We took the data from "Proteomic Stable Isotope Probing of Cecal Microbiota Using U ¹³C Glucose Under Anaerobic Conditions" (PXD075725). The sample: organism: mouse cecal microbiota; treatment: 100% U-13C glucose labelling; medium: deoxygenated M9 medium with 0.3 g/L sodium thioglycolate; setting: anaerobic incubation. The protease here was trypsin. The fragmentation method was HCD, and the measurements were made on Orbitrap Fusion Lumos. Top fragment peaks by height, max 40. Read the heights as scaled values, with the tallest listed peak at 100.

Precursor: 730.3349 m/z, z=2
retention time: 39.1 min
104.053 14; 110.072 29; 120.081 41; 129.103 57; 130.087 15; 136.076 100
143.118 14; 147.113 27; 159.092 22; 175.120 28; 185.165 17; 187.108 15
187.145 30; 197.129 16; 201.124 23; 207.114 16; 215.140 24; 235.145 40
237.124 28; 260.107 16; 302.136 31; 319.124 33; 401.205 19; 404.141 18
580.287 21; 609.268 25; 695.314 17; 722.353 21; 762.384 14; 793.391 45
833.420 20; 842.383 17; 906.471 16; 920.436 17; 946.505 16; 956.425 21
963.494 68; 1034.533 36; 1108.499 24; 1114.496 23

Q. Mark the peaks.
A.
* 175.120 = y1 +R
* 580.287 = y5
* 695.314 = y6 +D
* 842.383 = y7 +F
* 956.425 = y8 +N
* 215.140 = b2 +LT
* 1114.496 = b10
* 197.129 = b2-H2O
* 187.145 = a2
* 104.053 = Imm-M
* 120.081 = Imm-F
* 136.076 = Imm-Y

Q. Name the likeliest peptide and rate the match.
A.
- LTMSANFDYANGR | confident, 99%

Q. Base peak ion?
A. The peak at m/z 136.076 is the ion Imm-Y, which here means the immonium ion of tyrosine.

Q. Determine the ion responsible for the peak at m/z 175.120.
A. The peak at m/z 175.120 belongs to y1, i.e. the last residue (R), charge 1+.